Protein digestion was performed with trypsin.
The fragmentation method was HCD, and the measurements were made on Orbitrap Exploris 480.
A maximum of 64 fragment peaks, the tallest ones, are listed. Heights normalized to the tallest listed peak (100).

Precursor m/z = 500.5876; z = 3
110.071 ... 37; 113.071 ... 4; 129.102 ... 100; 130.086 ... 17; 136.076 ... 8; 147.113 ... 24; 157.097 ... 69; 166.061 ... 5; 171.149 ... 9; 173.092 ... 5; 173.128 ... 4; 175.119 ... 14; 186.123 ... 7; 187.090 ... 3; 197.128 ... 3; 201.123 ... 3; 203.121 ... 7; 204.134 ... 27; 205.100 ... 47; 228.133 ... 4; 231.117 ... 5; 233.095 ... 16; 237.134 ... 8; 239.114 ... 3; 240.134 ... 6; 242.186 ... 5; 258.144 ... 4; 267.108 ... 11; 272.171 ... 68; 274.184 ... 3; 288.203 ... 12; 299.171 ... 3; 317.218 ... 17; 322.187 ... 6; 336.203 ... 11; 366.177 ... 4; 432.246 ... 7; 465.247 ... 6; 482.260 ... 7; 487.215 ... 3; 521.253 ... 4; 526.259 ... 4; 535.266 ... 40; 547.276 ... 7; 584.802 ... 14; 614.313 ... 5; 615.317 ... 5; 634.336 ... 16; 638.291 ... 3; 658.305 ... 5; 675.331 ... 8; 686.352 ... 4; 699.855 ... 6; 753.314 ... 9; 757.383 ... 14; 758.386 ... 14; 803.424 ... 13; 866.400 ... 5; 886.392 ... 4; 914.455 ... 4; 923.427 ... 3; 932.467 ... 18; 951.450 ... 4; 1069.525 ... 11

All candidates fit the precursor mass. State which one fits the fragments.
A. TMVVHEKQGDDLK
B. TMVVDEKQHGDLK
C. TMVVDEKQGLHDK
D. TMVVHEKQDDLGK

The answer is D. Ion matches (b and y): 11 for A, 8 for B, 7 for C and 14 for D.

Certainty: 99%
Annotated peaks:
* 129.102 = y1-H2O
* 205.100 = a2
* 535.266 = y9²⁺
* 110.071 = Imm-H
* 204.134 = y2
* 147.113 = y1
* 932.467 = y8
* 130.086 = y1-NH3
* 317.218 = y3
* 233.095 = b2
* 634.336 = y11²⁺
* 584.802 = y10²⁺
* 803.424 = y7
* 1069.525 = y9
* 267.108 = int(HE)
* 336.203 = int(VVH)
* 675.331 = y6
* 237.134 = int(VH)
* 432.246 = y4
* 203.121 = int(MV-CO)
* 547.276 = y5
* 186.123 = y2-H2O
* 465.247 = int(VVHE)
* 240.134 = int(EK-H2O)
* 699.855 = y12²⁺
* 658.305 = y6-NH3
* 231.117 = int(MV)
* 914.455 = y8-H2O
* 366.177 = int(VHE)
* 258.144 = int(EK)
* 526.259 = y9-H2O²⁺
* 239.114 = int(HE-CO)
* 487.215 = int(KQDD)